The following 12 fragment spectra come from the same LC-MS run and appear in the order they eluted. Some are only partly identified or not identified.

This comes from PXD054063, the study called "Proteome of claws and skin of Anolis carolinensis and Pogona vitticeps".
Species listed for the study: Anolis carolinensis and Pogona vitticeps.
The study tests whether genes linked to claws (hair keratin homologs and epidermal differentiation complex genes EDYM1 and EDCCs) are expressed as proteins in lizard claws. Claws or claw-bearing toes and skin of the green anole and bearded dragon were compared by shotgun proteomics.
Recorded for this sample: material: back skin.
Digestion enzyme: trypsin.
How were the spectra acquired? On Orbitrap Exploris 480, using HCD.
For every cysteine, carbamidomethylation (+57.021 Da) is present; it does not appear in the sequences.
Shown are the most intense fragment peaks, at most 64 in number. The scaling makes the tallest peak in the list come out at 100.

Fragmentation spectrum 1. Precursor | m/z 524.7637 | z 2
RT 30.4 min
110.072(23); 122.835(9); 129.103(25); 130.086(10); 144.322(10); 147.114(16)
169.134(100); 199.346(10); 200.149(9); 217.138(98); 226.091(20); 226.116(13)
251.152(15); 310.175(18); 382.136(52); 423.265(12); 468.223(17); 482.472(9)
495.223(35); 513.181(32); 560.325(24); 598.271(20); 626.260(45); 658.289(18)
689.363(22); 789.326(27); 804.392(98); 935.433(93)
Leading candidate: IMDEHLYK (very strong)
Monoisotopic mass: 1047.5059 Da
Matched intensity: 75%
Precursor neutral mass: 1047.513 Da
Order taken from the database: none
Marked peaks:
mz,ion
110.07,Imm-H
129.10,y1-H2O
130.09,y1-NH3
147.11,y1
217.14,a2
251.15,int. HL
310.18,y2
382.14,int. DEH
423.27,y3
468.22,y7^2
495.22,int. DEHL
513.18,int. MDEH
560.33,y4
598.27,a5
626.26,b5
689.36,y5
804.39,y6
935.43,y7

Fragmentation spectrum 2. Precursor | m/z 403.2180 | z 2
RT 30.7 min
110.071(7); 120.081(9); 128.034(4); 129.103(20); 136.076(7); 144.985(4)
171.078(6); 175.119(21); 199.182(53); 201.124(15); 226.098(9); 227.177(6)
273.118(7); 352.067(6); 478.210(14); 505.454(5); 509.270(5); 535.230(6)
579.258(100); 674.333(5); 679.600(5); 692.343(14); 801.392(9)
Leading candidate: LITGMDR (moderate)
Precursor neutral mass: 804.421 Da
Marked peaks:
mz,ion
175.12,y1
199.18,a2
227.18,b2
273.12,y2-NH3
478.21,y4
579.26,y5
674.33,y6-H2O
692.34,y6

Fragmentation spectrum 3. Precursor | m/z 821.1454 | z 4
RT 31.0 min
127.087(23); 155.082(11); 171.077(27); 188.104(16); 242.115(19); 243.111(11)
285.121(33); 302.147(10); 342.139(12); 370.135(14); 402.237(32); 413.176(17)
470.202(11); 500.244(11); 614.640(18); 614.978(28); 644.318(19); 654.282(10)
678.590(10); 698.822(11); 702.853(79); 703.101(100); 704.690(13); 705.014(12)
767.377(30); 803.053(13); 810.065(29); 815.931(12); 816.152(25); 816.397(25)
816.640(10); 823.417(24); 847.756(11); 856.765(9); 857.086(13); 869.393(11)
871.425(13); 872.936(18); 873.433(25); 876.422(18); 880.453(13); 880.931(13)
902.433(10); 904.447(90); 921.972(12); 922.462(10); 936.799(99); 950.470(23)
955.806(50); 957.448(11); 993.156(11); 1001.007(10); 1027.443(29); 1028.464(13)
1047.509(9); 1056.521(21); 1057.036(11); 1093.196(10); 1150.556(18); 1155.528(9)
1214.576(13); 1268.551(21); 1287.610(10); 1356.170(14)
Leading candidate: unknown
Precursor neutral mass: 3280.552 Da

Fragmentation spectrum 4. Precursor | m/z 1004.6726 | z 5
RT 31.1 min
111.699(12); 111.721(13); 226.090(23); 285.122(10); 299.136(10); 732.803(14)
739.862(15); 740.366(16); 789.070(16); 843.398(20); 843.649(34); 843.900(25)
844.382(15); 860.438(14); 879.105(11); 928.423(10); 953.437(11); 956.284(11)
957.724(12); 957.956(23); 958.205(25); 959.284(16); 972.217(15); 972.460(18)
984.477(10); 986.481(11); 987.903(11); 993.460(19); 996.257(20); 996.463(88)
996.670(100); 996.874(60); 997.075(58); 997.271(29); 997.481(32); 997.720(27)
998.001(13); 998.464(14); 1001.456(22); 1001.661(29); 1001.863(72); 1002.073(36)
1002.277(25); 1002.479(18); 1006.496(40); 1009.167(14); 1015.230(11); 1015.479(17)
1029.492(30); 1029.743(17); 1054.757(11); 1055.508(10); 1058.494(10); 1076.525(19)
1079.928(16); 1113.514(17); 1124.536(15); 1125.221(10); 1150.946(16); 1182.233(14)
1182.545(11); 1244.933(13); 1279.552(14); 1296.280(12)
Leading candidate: no reliable match
Precursor neutral mass: 5018.327 Da

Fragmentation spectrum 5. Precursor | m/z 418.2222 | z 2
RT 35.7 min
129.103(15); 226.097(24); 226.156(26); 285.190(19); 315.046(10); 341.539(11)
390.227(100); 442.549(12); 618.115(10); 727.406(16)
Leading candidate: no confident match
Precursor neutral mass: 834.430 Da

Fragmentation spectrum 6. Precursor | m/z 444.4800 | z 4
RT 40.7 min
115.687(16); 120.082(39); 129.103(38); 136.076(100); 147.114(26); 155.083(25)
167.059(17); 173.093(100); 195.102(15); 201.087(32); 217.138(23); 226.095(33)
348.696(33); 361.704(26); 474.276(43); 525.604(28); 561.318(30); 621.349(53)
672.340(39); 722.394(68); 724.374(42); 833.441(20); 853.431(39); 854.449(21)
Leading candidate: AEAYRLGYETFNRGK (strong)
Monoisotopic mass: 1773.8798 Da
Matched intensity: 63%
Precursor neutral mass: 1773.891 Da
Order taken from the database: A1-E2, A3-E9, N12-G14
Marked peaks:
mz,ion
120.08,Imm-F
129.10,y1-H2O
136.08,Imm-Y
147.11,y1
173.09,a2
201.09,b2
361.70,y6^2
474.28,y4
525.60,y13^3
621.35,y5
722.39,y6
833.44,y7-H2O

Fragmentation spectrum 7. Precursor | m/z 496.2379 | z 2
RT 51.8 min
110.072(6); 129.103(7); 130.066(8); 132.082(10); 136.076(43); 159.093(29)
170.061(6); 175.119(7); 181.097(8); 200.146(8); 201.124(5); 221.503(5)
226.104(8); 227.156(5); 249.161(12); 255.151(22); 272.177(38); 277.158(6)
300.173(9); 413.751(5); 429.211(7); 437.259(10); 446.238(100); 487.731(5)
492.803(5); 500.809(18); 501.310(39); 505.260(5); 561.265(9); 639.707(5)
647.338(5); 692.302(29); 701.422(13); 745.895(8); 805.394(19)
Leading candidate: WLMDPSSR (strong)
Monoisotopic mass: 990.4593 Da
Matched intensity: 48%
Precursor neutral mass: 990.461 Da
Order taken from the database: P5-S7
Marked peaks:
mz,ion
159.09,Imm-W
175.12,y1
272.18,a2
300.17,b2
429.21,y4-NH3
446.24,y4
487.73,p-NH3^2
561.27,y5
692.30,y6
805.39,y7

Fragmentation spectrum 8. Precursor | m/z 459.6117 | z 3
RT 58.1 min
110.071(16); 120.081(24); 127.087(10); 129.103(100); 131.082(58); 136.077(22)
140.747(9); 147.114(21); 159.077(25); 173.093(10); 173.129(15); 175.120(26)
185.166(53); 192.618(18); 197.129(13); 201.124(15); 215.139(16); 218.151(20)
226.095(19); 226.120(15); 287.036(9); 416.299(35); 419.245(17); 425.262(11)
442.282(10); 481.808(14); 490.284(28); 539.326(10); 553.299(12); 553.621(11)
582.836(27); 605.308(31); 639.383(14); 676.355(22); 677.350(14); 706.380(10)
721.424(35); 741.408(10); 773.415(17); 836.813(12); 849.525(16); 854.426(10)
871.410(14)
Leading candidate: VLSDLKVQLYAK (very strong)
Monoisotopic mass: 1375.8075 Da
Matched intensity: 40%
Precursor neutral mass: 1375.813 Da
Order taken from the database: V7-Y10
Marked peaks:
mz,ion
129.10,y1-H2O
136.08,Imm-Y
147.11,y1
185.17,a2
201.12,y2-NH3
218.15,y2
425.26,y7^2
481.81,y8^2
539.33,y9^2
582.84,y10^2
639.38,y11^2
721.42,y6
849.53,y7

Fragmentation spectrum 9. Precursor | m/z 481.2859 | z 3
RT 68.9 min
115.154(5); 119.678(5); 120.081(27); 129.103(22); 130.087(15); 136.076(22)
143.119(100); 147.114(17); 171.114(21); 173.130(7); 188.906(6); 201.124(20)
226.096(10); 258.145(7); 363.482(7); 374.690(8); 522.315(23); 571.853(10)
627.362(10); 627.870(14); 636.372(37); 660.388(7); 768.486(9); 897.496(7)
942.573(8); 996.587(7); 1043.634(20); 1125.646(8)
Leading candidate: GIEVTGLRLNLEK (strong)
Monoisotopic mass: 1440.8300 Da
Matched intensity: 69%
Precursor neutral mass: 1440.836 Da
Order taken from the database: G1-I2, G6-E12
Marked peaks:
mz,ion
129.10,y1-H2O
130.09,y1-NH3
143.12,a2
147.11,y1
171.11,b2
173.13,int. VT-CO
201.12,int. VT
258.15,y2-H2O
522.32,y9^2
571.85,y10^2
627.36,y11-H2O^2
636.37,y11^2
942.57,y8
1043.63,y9

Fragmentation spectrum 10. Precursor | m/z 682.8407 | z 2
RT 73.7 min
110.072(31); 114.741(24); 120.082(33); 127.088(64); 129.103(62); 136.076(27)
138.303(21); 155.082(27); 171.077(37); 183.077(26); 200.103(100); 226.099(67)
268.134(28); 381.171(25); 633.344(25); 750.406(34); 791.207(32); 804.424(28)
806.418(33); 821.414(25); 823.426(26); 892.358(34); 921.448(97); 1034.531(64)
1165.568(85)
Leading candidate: AQMIDDAFNLAR (strong)
Monoisotopic mass: 1363.6554 Da
Matched intensity: 42%
Precursor neutral mass: 1363.667 Da
Order taken from the database: A1-Q2, D6-R12
Marked peaks:
mz,ion
120.08,Imm-F
183.08,b2-NH3
200.10,b2
806.42,y7
921.45,y8
1034.53,y9
1165.57,y10

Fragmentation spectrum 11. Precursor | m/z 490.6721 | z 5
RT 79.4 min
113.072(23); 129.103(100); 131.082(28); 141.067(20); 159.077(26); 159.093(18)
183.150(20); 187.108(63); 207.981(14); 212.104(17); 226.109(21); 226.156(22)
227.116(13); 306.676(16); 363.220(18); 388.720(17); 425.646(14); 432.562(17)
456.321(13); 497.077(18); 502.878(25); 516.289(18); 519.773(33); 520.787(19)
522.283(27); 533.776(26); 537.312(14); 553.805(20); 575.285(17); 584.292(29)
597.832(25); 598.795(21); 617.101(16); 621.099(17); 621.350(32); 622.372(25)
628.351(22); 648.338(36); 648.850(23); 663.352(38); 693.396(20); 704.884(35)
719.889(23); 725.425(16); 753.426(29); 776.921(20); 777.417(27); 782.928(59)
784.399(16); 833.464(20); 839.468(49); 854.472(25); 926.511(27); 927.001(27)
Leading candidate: GTDVPKWINIMTERSVPHLQK (strong)
Monoisotopic mass: 2448.2947 Da
Matched intensity: 32%
Precursor neutral mass: 2448.324 Da
Order taken from the database: G1-T2, D3-K6, T12-V16, P17-K21
Marked peaks:
mz,ion
129.10,y1-H2O
131.08,a2
141.07,b2-H2O
159.08,b2
159.09,Imm-W
553.81,b10-H2O^2
597.83,y10^2
622.37,y5
663.35,y11^2
719.89,y12^2
776.92,y13^2
777.42,y13^2 M+1
784.40,b7
833.46,y14^2
926.51,y15^2

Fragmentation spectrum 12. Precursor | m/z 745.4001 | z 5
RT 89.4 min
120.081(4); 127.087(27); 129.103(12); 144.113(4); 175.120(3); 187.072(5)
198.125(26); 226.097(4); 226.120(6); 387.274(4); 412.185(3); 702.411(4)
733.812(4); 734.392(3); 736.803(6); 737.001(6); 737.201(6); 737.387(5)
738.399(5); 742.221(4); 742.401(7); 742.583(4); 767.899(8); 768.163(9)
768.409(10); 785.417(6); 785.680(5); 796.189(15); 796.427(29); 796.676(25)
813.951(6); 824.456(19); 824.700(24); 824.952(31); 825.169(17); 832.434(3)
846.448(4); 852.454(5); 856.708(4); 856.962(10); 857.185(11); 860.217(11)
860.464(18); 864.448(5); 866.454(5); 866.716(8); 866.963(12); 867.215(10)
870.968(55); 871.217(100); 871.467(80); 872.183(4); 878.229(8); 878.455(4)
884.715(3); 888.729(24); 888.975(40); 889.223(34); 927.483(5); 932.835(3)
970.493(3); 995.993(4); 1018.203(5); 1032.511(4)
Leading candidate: unknown
Precursor neutral mass: 3721.964 Da